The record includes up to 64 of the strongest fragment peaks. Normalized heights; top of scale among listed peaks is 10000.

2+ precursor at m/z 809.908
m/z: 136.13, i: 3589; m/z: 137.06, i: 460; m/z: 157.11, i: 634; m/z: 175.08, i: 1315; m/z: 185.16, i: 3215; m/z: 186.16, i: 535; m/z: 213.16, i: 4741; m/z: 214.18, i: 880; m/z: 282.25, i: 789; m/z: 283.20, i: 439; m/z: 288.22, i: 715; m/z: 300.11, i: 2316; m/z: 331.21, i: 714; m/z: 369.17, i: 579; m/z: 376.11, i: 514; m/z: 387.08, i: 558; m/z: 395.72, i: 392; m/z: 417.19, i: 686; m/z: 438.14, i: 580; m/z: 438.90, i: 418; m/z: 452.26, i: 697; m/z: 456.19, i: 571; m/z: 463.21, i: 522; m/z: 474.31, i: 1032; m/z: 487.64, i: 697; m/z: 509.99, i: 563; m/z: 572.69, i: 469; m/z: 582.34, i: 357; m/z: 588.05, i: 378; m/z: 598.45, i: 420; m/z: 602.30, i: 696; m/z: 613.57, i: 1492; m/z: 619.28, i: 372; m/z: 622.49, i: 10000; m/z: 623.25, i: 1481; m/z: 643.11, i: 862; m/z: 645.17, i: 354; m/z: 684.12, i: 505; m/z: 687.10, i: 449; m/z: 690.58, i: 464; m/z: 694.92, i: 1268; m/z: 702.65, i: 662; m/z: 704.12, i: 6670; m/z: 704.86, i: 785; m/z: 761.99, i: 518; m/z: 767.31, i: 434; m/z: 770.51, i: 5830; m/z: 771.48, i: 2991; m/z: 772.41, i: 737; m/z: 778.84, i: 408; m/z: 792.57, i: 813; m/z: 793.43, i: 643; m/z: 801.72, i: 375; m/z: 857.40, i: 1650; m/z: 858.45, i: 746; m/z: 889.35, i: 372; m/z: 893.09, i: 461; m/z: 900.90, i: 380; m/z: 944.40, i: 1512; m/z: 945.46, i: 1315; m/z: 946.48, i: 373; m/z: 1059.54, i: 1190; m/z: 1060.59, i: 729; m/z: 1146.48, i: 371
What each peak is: 136.13 = imm(Y) | 157.11 = y1-H2O | 175.08 = y1 | 185.16 = a2 | 213.16 = b2 | 288.22 = y2 | 376.11 = b3 | 417.19 = y3 | 602.30 = y5 | 613.57 = y12-H2O++ | 622.49 = y12++ | 694.92 = y13-H2O++ | 704.12 = y13++ | 770.51 = y7 | 771.48 = y7 isotope | 857.40 = y8 | 858.45 = y8 isotope | 944.40 = y9 | 946.48 = b9 | 1059.54 = y10 | 1060.59 = y10 isotope | 1146.48 = y11
Call: VLYPSDSSPAGQELR
Chance of being right: 99%
Modified residues: none; Formula: C70H111N19O25; Calculated mass: 1617.7999 Da; Matched intensity: 66%; Cleavages seen: 12 of 14; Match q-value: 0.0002; Measured neutral mass: 1617.801 Da; Order taken from the database: V1-L2, G11-Q12

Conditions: Species in the dataset: Rhizobium sp. Leaf68 and Sphingomonas sp. Leaf257. Proteolysis was carried out with trypsin. Peptides were fragmented with HCD and the spectra were recorded on Orbitrap Fusion. The fragment scans are low resolution (about ±0.5 m/z).